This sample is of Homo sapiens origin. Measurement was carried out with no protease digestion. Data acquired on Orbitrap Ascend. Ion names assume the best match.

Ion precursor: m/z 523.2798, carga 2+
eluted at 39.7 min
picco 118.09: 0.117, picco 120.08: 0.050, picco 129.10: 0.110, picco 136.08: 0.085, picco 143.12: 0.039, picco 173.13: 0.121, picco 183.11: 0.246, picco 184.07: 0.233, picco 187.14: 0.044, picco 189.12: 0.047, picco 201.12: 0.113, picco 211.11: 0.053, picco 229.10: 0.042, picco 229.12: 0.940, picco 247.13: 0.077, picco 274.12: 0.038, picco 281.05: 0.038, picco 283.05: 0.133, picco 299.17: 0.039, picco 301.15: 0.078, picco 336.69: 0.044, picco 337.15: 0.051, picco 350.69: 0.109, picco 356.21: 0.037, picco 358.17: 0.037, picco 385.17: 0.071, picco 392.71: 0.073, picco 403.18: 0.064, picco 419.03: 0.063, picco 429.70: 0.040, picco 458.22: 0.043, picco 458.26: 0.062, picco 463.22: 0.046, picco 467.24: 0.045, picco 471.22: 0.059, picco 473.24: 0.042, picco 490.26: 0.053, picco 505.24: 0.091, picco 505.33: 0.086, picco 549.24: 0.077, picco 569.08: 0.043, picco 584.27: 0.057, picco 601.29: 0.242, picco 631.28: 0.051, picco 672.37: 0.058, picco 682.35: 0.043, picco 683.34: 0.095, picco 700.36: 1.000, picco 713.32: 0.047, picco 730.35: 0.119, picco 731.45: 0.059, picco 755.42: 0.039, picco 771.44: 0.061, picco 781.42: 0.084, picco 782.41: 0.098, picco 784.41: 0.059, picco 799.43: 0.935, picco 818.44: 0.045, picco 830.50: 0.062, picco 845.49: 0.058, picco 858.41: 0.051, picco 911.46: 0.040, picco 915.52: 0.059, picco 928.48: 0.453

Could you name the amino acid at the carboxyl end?
Valine, i.e. V.

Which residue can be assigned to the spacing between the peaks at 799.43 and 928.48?
The interval measures 129.05 and matches glutamate (E), residue mass 129.04.

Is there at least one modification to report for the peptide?
Nope.

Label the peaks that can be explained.
mz,ion
118.09,y1
229.12,y2-H2O
247.13,y2
301.15,b5^2
350.69,b6^2
471.22,internal NEQV
473.24,b4
584.27,b5-NH3
601.29,b5
672.37,a6
682.35,b6-H2O
683.34,b6-NH3
700.36,b6
781.42,b7-H2O
782.41,b7-NH3
799.43,b7
928.48,b8

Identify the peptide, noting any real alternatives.
KTNEQVVEV
Chance of being right: 99%